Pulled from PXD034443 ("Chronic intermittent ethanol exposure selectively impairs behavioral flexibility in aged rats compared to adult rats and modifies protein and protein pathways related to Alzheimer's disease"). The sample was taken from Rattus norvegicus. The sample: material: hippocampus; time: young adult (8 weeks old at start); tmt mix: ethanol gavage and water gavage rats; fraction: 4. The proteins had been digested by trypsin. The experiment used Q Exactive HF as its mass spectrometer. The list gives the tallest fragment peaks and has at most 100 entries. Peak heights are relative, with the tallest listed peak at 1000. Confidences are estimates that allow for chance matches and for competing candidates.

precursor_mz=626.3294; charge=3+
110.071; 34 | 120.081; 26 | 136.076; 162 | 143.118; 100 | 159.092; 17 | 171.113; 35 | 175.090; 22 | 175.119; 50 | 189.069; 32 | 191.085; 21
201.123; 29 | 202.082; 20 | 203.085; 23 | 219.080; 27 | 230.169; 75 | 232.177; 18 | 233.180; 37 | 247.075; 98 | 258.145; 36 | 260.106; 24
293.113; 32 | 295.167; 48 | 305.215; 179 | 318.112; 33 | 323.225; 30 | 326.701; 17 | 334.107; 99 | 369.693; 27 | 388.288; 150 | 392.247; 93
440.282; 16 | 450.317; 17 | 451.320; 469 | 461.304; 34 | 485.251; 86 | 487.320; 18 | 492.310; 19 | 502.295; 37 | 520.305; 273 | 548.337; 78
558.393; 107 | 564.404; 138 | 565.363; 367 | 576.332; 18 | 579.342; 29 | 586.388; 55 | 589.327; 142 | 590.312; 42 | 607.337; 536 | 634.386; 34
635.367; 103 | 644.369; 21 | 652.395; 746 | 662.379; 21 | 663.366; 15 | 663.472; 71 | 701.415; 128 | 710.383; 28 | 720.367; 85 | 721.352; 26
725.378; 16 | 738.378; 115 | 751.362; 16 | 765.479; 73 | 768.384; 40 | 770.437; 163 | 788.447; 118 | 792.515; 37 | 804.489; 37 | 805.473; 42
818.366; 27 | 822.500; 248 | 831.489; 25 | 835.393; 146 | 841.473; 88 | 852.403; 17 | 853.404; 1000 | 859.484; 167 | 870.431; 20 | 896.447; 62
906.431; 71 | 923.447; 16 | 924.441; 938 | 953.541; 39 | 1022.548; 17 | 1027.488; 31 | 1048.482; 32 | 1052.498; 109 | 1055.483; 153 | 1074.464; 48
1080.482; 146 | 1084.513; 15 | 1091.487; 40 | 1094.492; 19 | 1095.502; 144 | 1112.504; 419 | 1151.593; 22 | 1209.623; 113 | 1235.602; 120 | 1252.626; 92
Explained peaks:
| m/z | ion |
|---|---|
| 451.320 | y1 +K[TMTpro] |
| 565.363 | y2 +N |
| 652.395 | y3 +S |
| 326.701 | y3^2+ |
| 765.479 | y4 +L |
| 822.500 | y5 +G |
| 953.541 | y6 +M |
| 392.247 | b1 +[TMTpro]-S |
| 520.305 | b2 +Q |
| 607.337 | b3 +S |
| 738.378 | b4 +M |
| 853.404 | b5 +D |
| 924.441 | b6 +A |
| 1055.483 | b7 +M |
| 1112.504 | b8 +G |
| 548.337 | y2-NH3 |
| 634.386 | y3-H2O |
| 635.367 | y3-NH3 |
| 804.489 | y5-H2O |
| 805.473 | y5-NH3 |
| 1252.626 | y9-H2O |
| 502.295 | b2-H2O |
| 589.327 | b3-H2O |
| 590.312 | b3-NH3 |
| 720.367 | b4-H2O |
| 721.352 | b4-NH3 |
| 835.393 | b5-H2O |
| 906.431 | b6-H2O |
| 1094.492 | b8-H2O |
| 492.310 | a2 |
| 579.342 | a3 |
| 710.383 | a4 |
| 896.447 | a6 |
| 1027.488 | a7 |
| 1084.513 | a8 |
| 143.118 | GL-CO internal |
| 171.113 | GL internal |
| 175.090 | AM-CO internal |
| 189.069 | MG internal |
| 191.085 | SM-CO internal |
| 201.123 | LS internal |
| 202.082 | SN internal |
| 203.085 | AM internal |
| 219.080 | SM internal |
| 247.075 | MD internal |
| 258.145 | GLS internal |
| 260.106 | AMG internal |
| 318.112 | MDA internal |
| 334.107 | SMD internal |
| 305.215 | tag ion |
Top hit: [TMTpro]-SQSMDAMGLSNK[TMTpro] (confident, 99%)
Chemical formula: C65[13C]14H135N17[15N]4O26S2; Calculated mass: 1875.9680 Da; From protein: Rap1 GTPase-activating protein (Rap1gap, A0A8I5ZN32); Protein's organism: Rattus norvegicus; Neutral mass: 1875.966 Da